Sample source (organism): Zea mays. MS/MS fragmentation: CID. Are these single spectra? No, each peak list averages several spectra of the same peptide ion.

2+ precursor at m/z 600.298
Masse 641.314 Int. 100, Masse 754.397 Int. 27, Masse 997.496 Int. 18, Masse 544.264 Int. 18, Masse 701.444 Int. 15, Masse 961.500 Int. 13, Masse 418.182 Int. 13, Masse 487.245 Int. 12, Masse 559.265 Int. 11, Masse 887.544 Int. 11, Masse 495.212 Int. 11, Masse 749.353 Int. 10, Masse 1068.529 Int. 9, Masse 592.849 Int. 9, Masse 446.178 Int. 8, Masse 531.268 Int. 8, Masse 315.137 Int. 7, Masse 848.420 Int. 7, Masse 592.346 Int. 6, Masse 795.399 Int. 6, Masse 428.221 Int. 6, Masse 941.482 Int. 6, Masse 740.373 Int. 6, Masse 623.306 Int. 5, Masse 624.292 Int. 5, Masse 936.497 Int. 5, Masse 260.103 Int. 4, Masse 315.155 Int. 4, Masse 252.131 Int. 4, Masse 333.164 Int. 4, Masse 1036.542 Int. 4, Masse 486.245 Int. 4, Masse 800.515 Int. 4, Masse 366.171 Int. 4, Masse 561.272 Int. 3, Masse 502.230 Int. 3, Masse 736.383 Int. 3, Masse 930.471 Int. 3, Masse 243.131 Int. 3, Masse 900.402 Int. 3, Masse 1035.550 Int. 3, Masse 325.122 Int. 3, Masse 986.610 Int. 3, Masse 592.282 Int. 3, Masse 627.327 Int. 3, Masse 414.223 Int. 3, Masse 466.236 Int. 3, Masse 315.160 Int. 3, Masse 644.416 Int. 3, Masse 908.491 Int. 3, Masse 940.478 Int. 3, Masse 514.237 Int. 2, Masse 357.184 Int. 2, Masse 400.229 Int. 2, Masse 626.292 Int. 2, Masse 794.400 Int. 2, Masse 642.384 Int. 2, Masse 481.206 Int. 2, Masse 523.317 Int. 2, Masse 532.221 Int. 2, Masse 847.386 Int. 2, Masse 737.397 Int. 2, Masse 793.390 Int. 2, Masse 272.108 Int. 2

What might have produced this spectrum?
MAGWLPGPNEK 99%

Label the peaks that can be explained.
y4 at 487.245, y5 at 544.264, y6 at 641.314, y7 at 754.397, y8 at 940.478, y9 at 997.496, y10 at 1068.529, b3 at 260.103, b4 at 446.178, b5 at 559.265, y6-18 at 623.306, y6-17 at 624.292, y7-18 at 736.383, a4 at 418.182, a5 at 531.268, internal PGP at 252.131, internal AGW at 315.137, internal GWL at 357.184, internal PGPN at 366.171, internal AGWL at 428.221, internal PGPNE at 495.212, y7-18 M+1 at 737.397

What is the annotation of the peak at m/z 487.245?
The peak at m/z 487.245 belongs to y4, i.e. the last 4 residues (PNEK), charge 1+.